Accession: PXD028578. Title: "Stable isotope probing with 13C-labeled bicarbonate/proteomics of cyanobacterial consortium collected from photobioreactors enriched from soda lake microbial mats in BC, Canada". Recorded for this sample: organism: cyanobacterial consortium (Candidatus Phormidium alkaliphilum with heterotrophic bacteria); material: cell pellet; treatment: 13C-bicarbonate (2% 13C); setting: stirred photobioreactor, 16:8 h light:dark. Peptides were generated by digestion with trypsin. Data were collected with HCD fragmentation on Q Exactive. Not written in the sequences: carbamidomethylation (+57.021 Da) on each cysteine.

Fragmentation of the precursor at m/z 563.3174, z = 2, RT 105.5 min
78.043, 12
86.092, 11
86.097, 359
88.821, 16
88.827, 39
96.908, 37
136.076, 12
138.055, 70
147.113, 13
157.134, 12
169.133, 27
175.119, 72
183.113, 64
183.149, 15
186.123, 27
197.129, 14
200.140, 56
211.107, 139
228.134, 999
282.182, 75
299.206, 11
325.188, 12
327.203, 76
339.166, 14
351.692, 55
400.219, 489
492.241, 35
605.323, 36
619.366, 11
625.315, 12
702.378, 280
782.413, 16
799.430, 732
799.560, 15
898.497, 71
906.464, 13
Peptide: LNVPPLTSER
Conf.: firm
Runners-up: none
PTMs: none
Theoretical neutral mass: 1124.6190 Da
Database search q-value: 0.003
Observed mass: 1124.620 Da
Residues the ladder does not order: L1-N2, T7-E9
Peak identities: immonium L/I 86.097 | VP-CO internal 169.133 | y1 175.119 | VP internal 197.129 | a2 200.140 | b2-NH3 211.107 | b2 228.134 | a3 299.206 | b3 327.203 | y6²⁺ 351.692 | y7²⁺ 400.219 | y4 492.241 | y5 605.323 | PPLTSE internal 625.315 | y6 702.378 | y7 799.430 | y8 898.497